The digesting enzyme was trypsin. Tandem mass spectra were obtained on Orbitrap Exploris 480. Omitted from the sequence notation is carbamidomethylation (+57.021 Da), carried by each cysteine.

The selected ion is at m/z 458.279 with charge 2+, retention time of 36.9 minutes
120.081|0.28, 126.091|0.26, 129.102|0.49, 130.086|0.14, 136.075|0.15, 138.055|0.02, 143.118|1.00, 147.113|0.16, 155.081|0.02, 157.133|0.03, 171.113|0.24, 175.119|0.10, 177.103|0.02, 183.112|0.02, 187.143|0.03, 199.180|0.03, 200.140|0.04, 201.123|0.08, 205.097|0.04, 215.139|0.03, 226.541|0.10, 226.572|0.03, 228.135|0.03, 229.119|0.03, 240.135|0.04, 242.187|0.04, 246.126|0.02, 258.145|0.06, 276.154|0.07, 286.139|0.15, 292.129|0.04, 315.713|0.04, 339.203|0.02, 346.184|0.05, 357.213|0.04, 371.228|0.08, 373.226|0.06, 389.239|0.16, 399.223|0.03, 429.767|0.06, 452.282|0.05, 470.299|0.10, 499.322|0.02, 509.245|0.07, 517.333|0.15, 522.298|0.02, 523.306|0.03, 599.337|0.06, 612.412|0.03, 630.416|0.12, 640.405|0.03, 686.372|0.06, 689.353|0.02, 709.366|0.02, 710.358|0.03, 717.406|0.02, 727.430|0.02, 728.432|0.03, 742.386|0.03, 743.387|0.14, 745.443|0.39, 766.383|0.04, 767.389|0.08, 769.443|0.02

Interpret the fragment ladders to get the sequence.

Given a precursor m/z of 458.279 and a charge of 2+, the neutral mass equals 914.543 Da.

y series from the C-terminal end, starting value H2O + H+ (19.018):
y1 147.113: +128.095 = K
y2 276.154: +129.041 = E
y3 389.239: +113.085 = L/I
y4 517.333: +128.094 = K
y5 630.416: +113.083 = L/I
y6 745.443: +115.027 = D
Last y -> MH+ (whole peptide): 170.11 = a gap (could be A + V, or G + L/I, in either order)

We read the b series from the N-terminus, starting from a proton (1.007):
b2 171.113: +170.106 = a gap (could be A + V, or G + L/I, in either order)
b3 286.139: +115.026 = D
b4 399.223: +113.084 = L/I
b6 640.405: +241.182 = a gap (could be K + L/I, in either order)
b7 769.443: +129.038 = E
Gap between the last b ion and the whole peptide (MH+, less water): 128.10 = K

Sequence with mass gaps: (170.106 Da)DLKLEK. I and L are not distinguished.

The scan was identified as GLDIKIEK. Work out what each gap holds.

170.106 Da is GL, whose residues add up to 170.106.
Total: 914.544 Da calculated, 914.543 Da from the precursor.

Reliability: almost certain
Identified fragments: {"129.102": "y1-H2O", "130.086": "y1-NH3", "143.118": "a2", "147.113": "y1", "171.113": "b2", "201.123": "internal LD-CO", "229.119": "internal LD", "242.187": "internal IK", "258.145": "a3", "276.154": "y2", "286.139": "b3", "315.713": "y5^2", "357.213": "internal DIK", "371.228": "y3-H2O", "373.226": "y6^2", "389.239": "y3", "399.223": "b4", "429.767": "y7^2", "470.299": "internal LDIK", "499.322": "y4-H2O", "517.333": "y4", "612.412": "y5-H2O", "630.416": "y5", "640.405": "b6", "727.430": "y6-H2O", "745.443": "y6", "769.443": "b7"}